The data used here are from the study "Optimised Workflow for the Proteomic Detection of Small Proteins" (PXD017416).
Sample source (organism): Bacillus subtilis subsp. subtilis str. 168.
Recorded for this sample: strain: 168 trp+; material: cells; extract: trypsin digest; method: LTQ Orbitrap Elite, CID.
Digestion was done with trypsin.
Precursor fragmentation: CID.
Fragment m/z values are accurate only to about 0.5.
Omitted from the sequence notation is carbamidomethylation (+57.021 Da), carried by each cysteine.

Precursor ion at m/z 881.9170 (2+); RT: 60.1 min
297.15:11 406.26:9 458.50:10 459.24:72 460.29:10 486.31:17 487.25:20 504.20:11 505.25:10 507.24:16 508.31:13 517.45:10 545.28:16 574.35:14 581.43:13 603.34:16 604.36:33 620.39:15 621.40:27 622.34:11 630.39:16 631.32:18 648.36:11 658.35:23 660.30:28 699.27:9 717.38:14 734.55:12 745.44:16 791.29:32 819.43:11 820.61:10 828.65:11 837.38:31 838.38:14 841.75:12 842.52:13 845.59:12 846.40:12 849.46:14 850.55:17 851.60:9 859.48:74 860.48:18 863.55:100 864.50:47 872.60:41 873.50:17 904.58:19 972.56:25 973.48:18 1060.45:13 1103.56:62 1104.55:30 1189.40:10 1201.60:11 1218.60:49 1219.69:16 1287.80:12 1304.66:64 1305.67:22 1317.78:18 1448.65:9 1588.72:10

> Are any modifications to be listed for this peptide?
No modifications to list.

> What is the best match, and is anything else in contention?
- KGEMVDMINNGNGEVR (confident)

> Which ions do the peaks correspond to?
297.15 b3-H2O; 460.29 y4; 545.28 b5; 574.35 y5; 631.32 y6; 660.30 b6; 745.44 y7; 791.29 b7; 859.48 y8; 860.48 y8 isotope; 872.60 precursor-H2O++; 904.58 b8; 972.56 y9; 973.48 y9 isotope; 1103.56 y10; 1104.55 y10 isotope; 1201.60 y11-NH3; 1218.60 y11; 1219.69 y11 isotope; 1317.78 y12; 1448.65 y13; 1588.72 b15

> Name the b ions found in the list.
b5, b6, b7, b8 and b15.